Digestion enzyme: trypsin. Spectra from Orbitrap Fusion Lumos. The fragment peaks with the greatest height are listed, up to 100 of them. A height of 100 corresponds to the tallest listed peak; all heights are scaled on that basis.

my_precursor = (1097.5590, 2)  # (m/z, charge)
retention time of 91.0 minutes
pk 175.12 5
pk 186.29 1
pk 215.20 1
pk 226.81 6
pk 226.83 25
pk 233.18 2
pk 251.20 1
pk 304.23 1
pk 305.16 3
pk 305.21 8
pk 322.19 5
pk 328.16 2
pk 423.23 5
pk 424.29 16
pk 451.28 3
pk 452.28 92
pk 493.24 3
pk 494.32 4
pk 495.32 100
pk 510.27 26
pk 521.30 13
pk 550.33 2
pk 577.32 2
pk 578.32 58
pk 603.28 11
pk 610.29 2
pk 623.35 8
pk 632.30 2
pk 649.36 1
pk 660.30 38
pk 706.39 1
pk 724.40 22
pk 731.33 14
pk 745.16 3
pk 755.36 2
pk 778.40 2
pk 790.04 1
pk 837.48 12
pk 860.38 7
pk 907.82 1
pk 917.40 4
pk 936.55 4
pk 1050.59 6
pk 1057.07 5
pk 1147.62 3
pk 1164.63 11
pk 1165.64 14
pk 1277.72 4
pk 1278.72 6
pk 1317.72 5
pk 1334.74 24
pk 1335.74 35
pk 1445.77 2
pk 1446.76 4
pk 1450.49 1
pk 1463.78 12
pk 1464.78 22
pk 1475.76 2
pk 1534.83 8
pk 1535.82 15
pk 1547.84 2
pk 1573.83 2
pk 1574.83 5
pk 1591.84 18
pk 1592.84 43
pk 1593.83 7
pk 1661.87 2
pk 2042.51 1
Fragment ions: 175.12 y1+; 322.19 y2+; 423.23 y3+; 510.27 y4+; 623.35 y5+; 724.40 y6+; 837.48 y7+; 936.55 y8+; 1050.59 y9+; 1164.63 y10+; 1277.72 y11+; 1334.74 y12+; 1463.78 y13+; 1534.83 y14+; 1591.84 y15+; 452.28 b1+; 603.28 b2+; 660.30 b3+; 731.33 b4+; 860.38 b5+; 917.40 b6+; 305.16 y2-NH3+; 493.24 y4-NH3+; 706.39 y6-H2O+; 1147.62 y10-NH3+; 1317.72 y12-NH3+; 1445.77 y13-H2O+; 1446.76 y13-NH3+; 1573.83 y15-H2O+; 424.29 a1+; 632.30 a3+; 328.16 NNV internal; 305.21 cleaved tag; 1165.64 y10+ isotope; 1278.72 y11+ isotope; 1335.74 y12+ isotope; 1535.82 y14+ isotope
Call: (+304.21)-FC(+47.98)GAEGLNNVITLSTFR
Probability correct: 90%
Modified residues: a TMTpro tag on the N-terminus and trioxidation on C2
Bond coverage: 16 of 16
Neutral mass: 2193.103 Da